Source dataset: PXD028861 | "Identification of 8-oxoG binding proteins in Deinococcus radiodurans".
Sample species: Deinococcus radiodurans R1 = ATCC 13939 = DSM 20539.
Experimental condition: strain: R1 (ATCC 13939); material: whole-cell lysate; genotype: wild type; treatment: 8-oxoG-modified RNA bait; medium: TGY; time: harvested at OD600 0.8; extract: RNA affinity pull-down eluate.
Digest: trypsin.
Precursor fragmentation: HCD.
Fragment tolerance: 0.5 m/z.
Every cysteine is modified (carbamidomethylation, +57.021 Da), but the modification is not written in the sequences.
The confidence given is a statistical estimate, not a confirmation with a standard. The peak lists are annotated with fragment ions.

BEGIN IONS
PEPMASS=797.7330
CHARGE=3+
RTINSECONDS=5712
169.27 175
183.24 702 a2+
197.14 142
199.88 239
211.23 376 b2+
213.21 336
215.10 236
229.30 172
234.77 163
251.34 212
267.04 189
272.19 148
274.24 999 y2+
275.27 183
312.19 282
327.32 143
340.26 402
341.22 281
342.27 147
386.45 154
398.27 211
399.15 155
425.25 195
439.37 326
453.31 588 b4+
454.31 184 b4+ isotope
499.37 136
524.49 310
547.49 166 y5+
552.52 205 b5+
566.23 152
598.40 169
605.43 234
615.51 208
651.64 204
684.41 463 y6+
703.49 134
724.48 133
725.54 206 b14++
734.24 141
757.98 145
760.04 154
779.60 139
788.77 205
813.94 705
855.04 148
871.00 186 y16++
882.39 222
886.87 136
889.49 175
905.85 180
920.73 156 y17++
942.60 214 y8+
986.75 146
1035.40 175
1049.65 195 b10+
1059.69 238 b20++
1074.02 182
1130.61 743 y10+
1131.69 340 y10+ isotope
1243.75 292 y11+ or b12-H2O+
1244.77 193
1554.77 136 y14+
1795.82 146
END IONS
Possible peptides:
#1 LPIEVVDAPDVIGMEEHASDVR: 99%
Modified residues: none; Formula: C103H167N27O36S; Precursor mass error: -0.7 ppm; Intensity explained: 41%; Protein match: Phosphate acyltransferase (plsX, Q46578); Protein's organism: Deinococcus radiodurans; Order not fixed by the main ion series: L1-P2, I3-E4, D7-A8, P9-D10, V11-I12, G13-M14, A18-D20, V21-R22